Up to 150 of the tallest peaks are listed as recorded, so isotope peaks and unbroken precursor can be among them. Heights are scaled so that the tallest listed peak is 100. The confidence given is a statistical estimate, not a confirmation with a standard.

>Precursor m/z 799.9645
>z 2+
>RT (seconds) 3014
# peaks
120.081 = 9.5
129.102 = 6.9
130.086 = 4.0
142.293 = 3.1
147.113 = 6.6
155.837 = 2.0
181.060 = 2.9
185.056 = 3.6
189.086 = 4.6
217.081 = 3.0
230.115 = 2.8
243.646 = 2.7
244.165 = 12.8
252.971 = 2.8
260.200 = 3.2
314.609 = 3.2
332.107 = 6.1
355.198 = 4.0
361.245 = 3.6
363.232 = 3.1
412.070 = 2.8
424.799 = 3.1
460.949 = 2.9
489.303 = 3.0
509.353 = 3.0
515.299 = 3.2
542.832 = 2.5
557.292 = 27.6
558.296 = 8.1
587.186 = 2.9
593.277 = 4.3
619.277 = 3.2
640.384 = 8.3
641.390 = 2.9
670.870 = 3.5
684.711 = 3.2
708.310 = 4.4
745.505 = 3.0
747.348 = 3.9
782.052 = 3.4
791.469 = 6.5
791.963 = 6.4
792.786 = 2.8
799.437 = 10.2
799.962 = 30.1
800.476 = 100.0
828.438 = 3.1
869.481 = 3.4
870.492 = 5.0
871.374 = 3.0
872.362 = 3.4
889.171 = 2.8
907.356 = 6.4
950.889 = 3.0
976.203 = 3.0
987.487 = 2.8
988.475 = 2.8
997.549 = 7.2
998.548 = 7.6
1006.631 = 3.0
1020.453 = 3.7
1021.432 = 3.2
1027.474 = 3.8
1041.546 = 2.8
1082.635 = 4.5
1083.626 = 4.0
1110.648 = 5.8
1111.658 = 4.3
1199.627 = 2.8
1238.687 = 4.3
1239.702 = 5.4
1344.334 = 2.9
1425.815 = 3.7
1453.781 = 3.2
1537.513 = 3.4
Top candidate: RQELITQQIQTLK (almost certain)
PTMs: none | Molecular formula: C69H123N21O22 | Calculated mass: 1597.9152 Da | Mass error: -0.4 ppm | Matched intensity: 24% | Bond coverage: 7 of 12 | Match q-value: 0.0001 | Order taken from the database: R1-I5, T6-Q7
Marked peaks: 129.102 y1-H2O, 130.086 y1-NH3, 147.113 y1, 260.200 y2, 361.245 y3, 489.303 y4, 640.384 b5, 641.390 b5 13C, 799.962 p++, 869.481 b7, 997.549 b8, 998.548 b8 13C, 1082.635 a9, 1110.648 b9, 1111.658 b9 13C, 1238.687 b10, 1425.815 y12-NH3

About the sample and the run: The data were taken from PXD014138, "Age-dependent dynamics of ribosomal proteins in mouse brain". Source organism: Mus musculus. Proteolytic enzyme: trypsin. Note that the instrument was Orbitrap Fusion.